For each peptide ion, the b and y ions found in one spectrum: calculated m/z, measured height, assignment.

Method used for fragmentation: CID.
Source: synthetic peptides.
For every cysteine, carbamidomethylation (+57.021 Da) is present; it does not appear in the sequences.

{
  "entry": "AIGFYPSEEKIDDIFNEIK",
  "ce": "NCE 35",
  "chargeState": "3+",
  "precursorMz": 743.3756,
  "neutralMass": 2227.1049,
  "ms2": [[242.150, 1, "b3"], [260.197, 1, "y2"], [382.221, 1, "y6++"], [389.218, 2, "b4"], [389.239, 2, "y3"], [497.248, 1, "y8++"], [503.282, 1, "y4"], [552.282, 4, "b5"], [561.777, 1, "b10++"], [617.838, 1, "y10++"], [618.319, 1, "b11++"], [649.334, 1, "b6"], [650.351, 2, "y5"], [675.832, 1, "b12++"], [682.359, 4, "y11++"], [733.346, 1, "b13++"], [746.880, 1, "y12++"], [763.435, 1, "y6"], [790.396, 1, "y13++"], [838.923, 30, "y14++"], [863.422, 1, "b15++"], [865.409, 1, "b8"], [878.462, 1, "y7"], [920.444, 32, "b16++"], [920.454, 32, "y15++"], [984.965, 1, "b17++"], [993.489, 1, "y8"], [994.452, 8, "b9"], [1022.499, 100, "y17++"], [1041.507, 1, "b18++"], [1079.041, 1, "y18++"], [1106.573, 1, "y9"], [1122.547, 1, "b10"], [1234.668, 1, "y10"], [1235.631, 1, "b11"], [1363.710, 1, "y11"], [1492.753, 1, "y12"], [1579.785, 1, "y13"]]
}

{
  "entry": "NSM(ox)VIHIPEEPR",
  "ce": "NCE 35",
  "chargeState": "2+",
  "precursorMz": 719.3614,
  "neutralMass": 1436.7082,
  "ms2": [[272.172, 12, "y2"], [349.118, 6, "b3"], [401.214, 9, "y3"], [439.230, 5, "y7++"], [448.186, 7, "b4"], [495.772, 1, "y8++"], [519.258, 2, "b9++"], [530.257, 4, "y4"], [545.306, 6, "y9++"], [561.270, 10, "b5"], [583.779, 23, "b10++"], [618.824, 9, "y10++"], [627.310, 100, "y5"], [632.306, 3, "b11++"], [662.340, 13, "y11++"], [698.329, 27, "b6"], [740.394, 21, "y6"], [811.413, 54, "b7"], [877.453, 42, "y7"], [908.466, 3, "b8"], [990.537, 16, "y8"], [1037.508, 8, "b9"], [1089.605, 7, "y9"], [1166.551, 16, "b10"], [1236.641, 1, "y10"], [1263.604, 4, "b11"], [1323.673, 1, "y11"]]
}

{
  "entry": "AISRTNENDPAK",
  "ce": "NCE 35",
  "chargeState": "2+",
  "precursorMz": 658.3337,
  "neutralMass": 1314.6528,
  "ms2": [[218.150, 2, "y2"], [272.160, 4, "b3"], [315.203, 45, "y3"], [394.183, 1, "y7++"], [428.262, 2, "b4"], [430.230, 2, "y4"], [501.236, 4, "b9++"], [529.309, 1, "b5"], [544.273, 8, "y5"], [549.762, 4, "b10++"], [566.273, 4, "y10++"], [585.281, 13, "b11++"], [643.352, 8, "b6"], [673.315, 1, "y6"], [772.395, 8, "b7"], [886.438, 4, "b8"], [888.406, 2, "y8"], [1001.465, 100, "b9"], [1044.507, 1, "y9"], [1098.517, 1, "b10"], [1131.539, 1, "y10"], [1169.555, 12, "b11"]]
}

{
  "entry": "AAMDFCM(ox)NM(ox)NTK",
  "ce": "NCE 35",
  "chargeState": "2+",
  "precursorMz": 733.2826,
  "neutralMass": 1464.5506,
  "ms2": [[248.160, 4, "y2"], [274.122, 3, "b3"], [362.203, 8, "y3"], [389.149, 13, "b4"], [465.678, 7, "y7++"], [509.239, 10, "y4"], [536.217, 15, "b5"], [539.212, 18, "y8++"], [596.725, 24, "y9++"], [623.282, 21, "y5"], [662.245, 100, "y10++"], [696.248, 12, "b6"], [697.764, 19, "y11++"], [770.317, 21, "y6"], [843.283, 12, "b7"], [930.348, 61, "y7"], [957.326, 4, "b8"], [1077.416, 36, "y8"], [1104.362, 8, "b9"], [1192.443, 35, "y9"], [1218.405, 8, "b10"], [1319.452, 15, "b11"], [1323.484, 3, "y10"]]
}

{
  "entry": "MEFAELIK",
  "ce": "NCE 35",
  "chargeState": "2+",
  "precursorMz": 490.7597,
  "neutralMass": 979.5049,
  "ms2": [[147.113, 1, "y1"], [260.197, 2, "y2"], [261.090, 32, "b2"], [287.184, 1, "y5++"], [360.718, 1, "y6++"], [373.281, 2, "y3"], [408.159, 5, "b3"], [425.239, 1, "y7++"], [479.196, 1, "b4"], [502.324, 3, "y4"], [573.361, 13, "y5"], [608.238, 1, "b5"], [720.429, 100, "y6"], [721.323, 35, "b6"], [834.407, 4, "b7"], [849.472, 21, "y7"]]
}

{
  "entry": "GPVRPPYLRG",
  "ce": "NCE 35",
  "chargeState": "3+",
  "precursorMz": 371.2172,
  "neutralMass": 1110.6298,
  "ms2": [[116.574, 1, "y2++"], [155.081, 6, "b2"], [173.116, 1, "y3++"], [205.629, 1, "b4++"], [232.140, 1, "y2"], [254.150, 4, "b3"], [254.156, 4, "b5++"], [302.682, 3, "b6++"], [303.174, 3, "y5++"], [345.224, 3, "y3"], [384.214, 2, "b7++"], [410.251, 1, "b4"], [429.751, 17, "y7++"], [479.285, 100, "y8++"], [507.304, 2, "b5"], [508.288, 2, "y4"], [527.811, 3, "y9++"], [604.357, 1, "b6"], [605.341, 1, "y5"], [702.393, 1, "y6"], [767.420, 1, "b7"]]
}

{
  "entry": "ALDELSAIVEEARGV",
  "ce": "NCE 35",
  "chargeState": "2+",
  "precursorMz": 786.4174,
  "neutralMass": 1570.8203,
  "ms2": [[300.155, 2, "b3"], [331.209, 12, "y3"], [402.246, 12, "y4"], [429.198, 6, "b4"], [472.264, 1, "y9++"], [531.289, 19, "y5"], [542.282, 11, "b5"], [572.322, 1, "y11++"], [629.314, 9, "b6"], [636.843, 1, "y12++"], [660.331, 41, "y6"], [694.357, 1, "y13++"], [699.367, 69, "b13++"], [700.351, 100, "b7"], [727.878, 27, "b14++"], [759.400, 56, "y7"], [813.435, 28, "b8"], [872.484, 32, "y8"], [912.504, 28, "b9"], [943.521, 18, "y9"], [1030.553, 31, "y10"], [1041.546, 15, "b10"], [1143.637, 5, "y11"], [1170.589, 11, "b11"], [1241.626, 14, "b12"], [1272.679, 1, "y12"], [1387.706, 2, "y13"], [1397.727, 3, "b13"], [1454.749, 1, "b14"]]
}

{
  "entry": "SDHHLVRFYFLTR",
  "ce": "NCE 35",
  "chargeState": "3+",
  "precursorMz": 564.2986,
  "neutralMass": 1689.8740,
  "ms2": [[175.119, 5, "y1"], [195.129, 1, "y3++"], [203.066, 1, "b2"], [239.096, 1, "b4++"], [268.663, 1, "y4++"], [276.167, 2, "y2"], [340.125, 8, "b3"], [345.172, 1, "b6++"], [350.195, 1, "y5++"], [389.251, 4, "y3"], [423.222, 5, "b7++"], [477.184, 12, "b4"], [501.780, 15, "y7++"], [536.319, 26, "y4"], [551.314, 26, "y8++"], [578.288, 3, "b9++"], [590.268, 5, "b5"], [607.856, 51, "y9++"], [651.823, 4, "b10++"], [676.385, 100, "y10++"], [689.337, 3, "b6"], [699.382, 10, "y5"], [708.365, 3, "b11++"], [744.915, 8, "y11++"], [758.888, 2, "b12++"], [802.428, 1, "y12++"], [846.451, 6, "y6"], [992.506, 1, "b8"], [1002.552, 1, "y7"], [1101.620, 1, "y8"], [1155.569, 1, "b9"], [1302.638, 1, "b10"], [1415.722, 1, "b11"]]
}

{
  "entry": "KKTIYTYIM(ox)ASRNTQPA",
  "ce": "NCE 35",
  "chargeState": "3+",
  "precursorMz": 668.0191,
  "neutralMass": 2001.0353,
  "ms2": [[187.108, 1, "y2"], [236.168, 1, "b4++"], [257.197, 1, "b2"], [315.166, 1, "y3"], [317.700, 1, "b5++"], [358.245, 1, "b3"], [368.224, 1, "b6++"], [387.199, 1, "y7++"], [416.214, 1, "y4"], [422.717, 1, "y8++"], [449.755, 1, "b7++"], [471.329, 1, "b4"], [496.235, 1, "y9++"], [506.297, 1, "b8++"], [530.257, 1, "y5"], [552.777, 1, "y10++"], [579.815, 1, "b9++"], [615.334, 2, "b10++"], [634.309, 1, "y11++"], [634.392, 1, "b5"], [658.850, 2, "b11++"], [686.358, 1, "y6"], [735.440, 1, "b6"], [736.900, 2, "b12++"], [773.390, 1, "y7"], [793.922, 3, "b13++"], [822.906, 1, "y14++"], [844.427, 8, "y8"], [844.445, 8, "b14++"], [873.430, 1, "y15++"], [898.503, 1, "b7"], [908.475, 100, "b15++"], [937.477, 1, "y16++"], [957.001, 1, "b16++"], [991.463, 1, "y9"], [1011.587, 1, "b8"], [1104.547, 1, "y10"], [1158.623, 1, "b9"], [1229.660, 1, "b10"], [1316.692, 1, "b11"], [1472.793, 1, "b12"], [1644.805, 1, "y14"]]
}

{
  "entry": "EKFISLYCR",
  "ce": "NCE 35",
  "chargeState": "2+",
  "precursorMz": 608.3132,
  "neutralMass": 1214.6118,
  "ms2": [[175.119, 1, "y1"], [258.145, 13, "b2"], [303.168, 2, "b5++"], [306.152, 1, "y4++"], [335.150, 14, "y2"], [405.213, 23, "b3"], [406.210, 7, "y6++"], [441.242, 2, "b7++"], [479.744, 3, "y7++"], [498.213, 36, "y3"], [518.297, 26, "b4"], [521.257, 6, "b8++"], [543.792, 35, "y8++"], [611.297, 2, "y4"], [698.329, 100, "y5"], [718.413, 9, "b6"], [811.413, 56, "y6"], [881.477, 4, "b7"], [958.482, 84, "y7"], [1041.507, 4, "b8"], [1086.576, 3, "y8"]]
}

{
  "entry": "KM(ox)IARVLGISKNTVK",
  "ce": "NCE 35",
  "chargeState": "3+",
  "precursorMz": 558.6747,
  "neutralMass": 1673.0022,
  "ms2": [[174.118, 1, "y3++"], [195.114, 1, "b3++"], [231.140, 1, "y4++"], [246.181, 2, "y2"], [276.138, 2, "b2"], [295.187, 1, "y5++"], [308.684, 2, "b5++"], [338.703, 2, "y6++"], [347.229, 2, "y3"], [358.218, 2, "b6++"], [389.222, 1, "b3"], [395.245, 1, "y7++"], [414.760, 7, "b7++"], [423.756, 2, "y8++"], [443.271, 4, "b8++"], [460.259, 2, "b4"], [461.272, 5, "y4"], [480.298, 3, "y9++"], [499.813, 6, "b9++"], [529.832, 3, "y10++"], [543.329, 7, "b10++"], [589.367, 2, "y5"], [607.376, 6, "b11++"], [607.883, 6, "y11++"], [616.360, 2, "b5"], [643.401, 10, "y12++"], [664.398, 6, "b12++"], [676.399, 9, "y6"], [699.943, 49, "y13++"], [714.921, 3, "b13++"], [715.428, 6, "b6"], [764.456, 46, "b14++"], [773.461, 100, "y14++"], [789.483, 2, "y7"], [828.512, 3, "b7"], [846.504, 8, "y8"], [885.534, 1, "b8"], [959.588, 1, "y9"], [998.618, 3, "b9"], [1058.657, 1, "y10"], [1085.650, 1, "b10"], [1213.745, 1, "b11"], [1214.758, 1, "y11"], [1285.795, 1, "y12"]]
}

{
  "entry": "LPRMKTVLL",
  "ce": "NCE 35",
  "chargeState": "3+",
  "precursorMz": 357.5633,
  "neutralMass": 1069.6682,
  "ms2": [[132.102, 8, "y1"], [184.126, 1, "b3++"], [211.144, 1, "b2"], [245.186, 1, "y2"], [287.202, 1, "y5++"], [344.254, 1, "y3"], [364.218, 1, "b6++"], [367.245, 1, "b3"], [413.752, 7, "b7++"], [430.773, 1, "y7++"], [445.302, 1, "y4"], [470.294, 100, "b8++"], [479.299, 27, "y8++"], [573.397, 1, "y5"], [626.381, 1, "b5"], [704.438, 1, "y6"], [727.428, 1, "b6"], [826.497, 1, "b7"]]
}

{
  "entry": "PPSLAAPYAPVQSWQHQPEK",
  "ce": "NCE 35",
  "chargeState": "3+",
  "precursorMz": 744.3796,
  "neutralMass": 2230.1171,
  "ms2": [[251.137, 1, "y4++"], [276.155, 2, "y2"], [282.145, 5, "b3"], [319.666, 1, "y5++"], [373.208, 46, "y3"], [383.696, 1, "y6++"], [395.229, 10, "b4"], [466.266, 13, "b5"], [476.735, 3, "y7++"], [501.267, 11, "y4"], [520.251, 11, "y8++"], [537.303, 36, "b6"], [584.281, 8, "y9++"], [633.815, 1, "y10++"], [634.356, 4, "b7"], [638.326, 25, "y5"], [682.341, 85, "y11++"], [717.860, 16, "y12++"], [766.384, 11, "y6"], [797.419, 22, "b8"], [799.392, 7, "y13++"], [847.918, 100, "y14++"], [865.936, 28, "b16++"], [868.456, 93, "b9"], [952.464, 18, "y7"], [965.509, 1, "b10"], [975.497, 14, "y17++"], [1019.013, 52, "y18++"], [1039.496, 38, "y8"], [1064.578, 20, "b11"], [1167.554, 17, "y9"], [1192.636, 6, "b12"], [1266.623, 3, "y10"], [1279.668, 6, "b13"], [1363.675, 14, "y11"], [1434.712, 1, "y12"], [1465.747, 2, "b14"], [1593.806, 2, "b15"], [1597.776, 1, "y13"], [1694.828, 2, "y14"], [1730.865, 1, "b16"], [1765.866, 1, "y15"], [1836.903, 1, "y16"]]
}

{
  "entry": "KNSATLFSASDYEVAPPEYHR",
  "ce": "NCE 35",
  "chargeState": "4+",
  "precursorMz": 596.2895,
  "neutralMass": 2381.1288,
  "ms2": [[175.119, 2, "y1"], [201.111, 1, "b4++"], [202.099, 1, "y4+++"], [234.450, 1, "y5+++"], [238.124, 1, "y3++"], [243.145, 1, "b2"], [290.480, 1, "y7+++"], [308.177, 2, "b6++"], [312.178, 2, "y2"], [323.503, 1, "y8+++"], [330.177, 1, "b3"], [351.172, 2, "y5++"], [381.711, 15, "b7++"], [399.698, 50, "y6++"], [401.214, 4, "b4"], [420.872, 3, "y10+++"], [425.227, 10, "b8++"], [435.217, 13, "y7++"], [459.214, 3, "y11+++"], [460.745, 5, "b9++"], [475.241, 4, "y3"], [484.751, 13, "y8++"], [488.225, 7, "y12+++"], [502.262, 10, "b5"], [504.261, 11, "b10++"], [511.904, 11, "y13+++"], [540.914, 27, "y14+++"], [549.272, 16, "y9++"], [561.775, 8, "b11++"], [589.937, 2, "y15+++"], [604.284, 3, "y4"], [615.346, 46, "b6"], [627.632, 6, "y16+++"], [630.804, 22, "y10++"], [643.307, 9, "b12++"], [661.315, 6, "y17+++"], [684.994, 7, "y18+++"], [688.318, 35, "y11++"], [701.337, 9, "y5"], [707.828, 6, "b13++"], [731.833, 100, "y12++"], [736.680, 6, "b20+++"], [757.362, 7, "b14++"], [762.414, 19, "b7"], [767.352, 52, "y13++"], [792.881, 12, "b15++"], [798.389, 23, "y6"], [810.868, 90, "y14++"], [841.407, 2, "b16++"], [849.446, 5, "b8"], [869.426, 3, "y7"], [884.402, 21, "y15++"], [889.933, 1, "b17++"], [920.484, 3, "b9"], [954.455, 1, "b18++"], [968.495, 1, "y8"], [991.468, 1, "y17++"], [1007.516, 1, "b10"], [1070.503, 1, "y19++"], [1097.537, 1, "y9"], [1104.516, 1, "b20++"], [1122.543, 1, "b11"], [1127.524, 1, "y20++"]]
}